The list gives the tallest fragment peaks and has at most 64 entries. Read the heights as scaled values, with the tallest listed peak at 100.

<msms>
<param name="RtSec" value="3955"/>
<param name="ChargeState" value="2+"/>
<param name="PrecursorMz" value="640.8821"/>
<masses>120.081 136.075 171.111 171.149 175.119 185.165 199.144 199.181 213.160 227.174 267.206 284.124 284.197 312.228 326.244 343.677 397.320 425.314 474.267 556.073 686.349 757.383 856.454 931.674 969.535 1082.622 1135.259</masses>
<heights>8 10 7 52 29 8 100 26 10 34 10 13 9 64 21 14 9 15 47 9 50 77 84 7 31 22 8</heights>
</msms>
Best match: VVLLVAPDAVER, high
Modifications: none | Chemical formula: C58H101N15O17 | Calculated monoisotopic mass: 1279.7500 Da | Error: -0.3 ppm | Explained intensity: 92% | Cleavages seen: 7 of 11 | Residues the ladder does not order: P7-D8, A9-E11
Ions assigned:
  171.15 a2
  175.12 y1
  185.17 internal VL-CO
  199.14 b2
  199.18 internal LL-CO
  213.16 internal VL
  227.17 internal LL
  284.12 internal APD
  284.20 internal LVA
  312.23 b3
  326.24 internal VLL
  343.68 y6 2+
  397.32 a4
  425.31 b4
  474.27 y4
  686.35 y6
  757.38 y7
  856.45 y8
  969.54 y9
  1082.62 y10

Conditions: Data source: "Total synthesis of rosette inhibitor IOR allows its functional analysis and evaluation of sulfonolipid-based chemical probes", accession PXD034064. Protein cleavage by trypsin.